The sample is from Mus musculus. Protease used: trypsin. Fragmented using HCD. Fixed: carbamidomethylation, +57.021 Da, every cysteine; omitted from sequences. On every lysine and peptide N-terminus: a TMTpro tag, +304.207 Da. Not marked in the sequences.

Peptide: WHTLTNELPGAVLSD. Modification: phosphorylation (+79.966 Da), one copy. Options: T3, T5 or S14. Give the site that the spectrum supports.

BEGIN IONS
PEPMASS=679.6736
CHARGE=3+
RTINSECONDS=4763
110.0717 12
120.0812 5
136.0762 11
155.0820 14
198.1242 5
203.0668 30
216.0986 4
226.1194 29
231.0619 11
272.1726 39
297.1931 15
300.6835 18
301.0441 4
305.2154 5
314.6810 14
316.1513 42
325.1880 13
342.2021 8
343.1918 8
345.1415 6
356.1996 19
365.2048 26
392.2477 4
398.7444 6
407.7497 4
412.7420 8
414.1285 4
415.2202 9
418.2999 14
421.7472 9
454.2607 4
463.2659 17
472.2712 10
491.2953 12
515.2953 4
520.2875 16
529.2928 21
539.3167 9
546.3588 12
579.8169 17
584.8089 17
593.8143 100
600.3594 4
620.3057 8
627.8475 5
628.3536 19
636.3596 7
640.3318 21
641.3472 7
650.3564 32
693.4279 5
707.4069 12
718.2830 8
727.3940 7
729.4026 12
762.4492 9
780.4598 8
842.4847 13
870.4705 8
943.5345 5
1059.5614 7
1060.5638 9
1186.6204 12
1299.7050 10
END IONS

There is a fit between b6^2 at 529.2928, b7^2 at 593.8143 and b8^2 at 650.3564 and S14, and none between b6^2 at 529.2928, b7^2 at 593.8143 and b8^2 at 650.3564 and T5. It is S14, and not T3, that fits b3^2 at 365.2048, b7^2 at 593.8143 and b8^2 at 650.3564. The site is S14: WHTLTNELPGAVLS[Phospho]D.

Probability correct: 99%
Matched peaks: {"immonium H": 110.07, "int PG": 155.08, "y2-98": 203.07, "int TN": 216.10, "int PGA": 226.12, "y2": 301.04, "cleaved tag": 305.22, "b2^2": 314.68, "y3-98": 316.15, "int PGAV": 325.19, "int TNE": 345.14, "b3-18^2": 356.20, "b3^2": 365.20, "b4-18^2": 412.74, "y3": 414.13, "y4-98": 415.22, "b4^2": 421.75, "b5-18^2": 463.27, "b5^2": 472.27, "b1": 491.30, "b6-18^2": 520.29, "b6^2": 529.29, "b7-18^2": 584.81, "b7^2": 593.81, "a2": 600.36, "b2": 628.35, "y7-98": 640.33, "b8-18^2": 641.35, "b8^2": 650.36, "b10^2": 727.39, "b3": 729.40, "b4": 842.48, "b5": 943.53, "b7": 1186.62, "b8": 1299.71}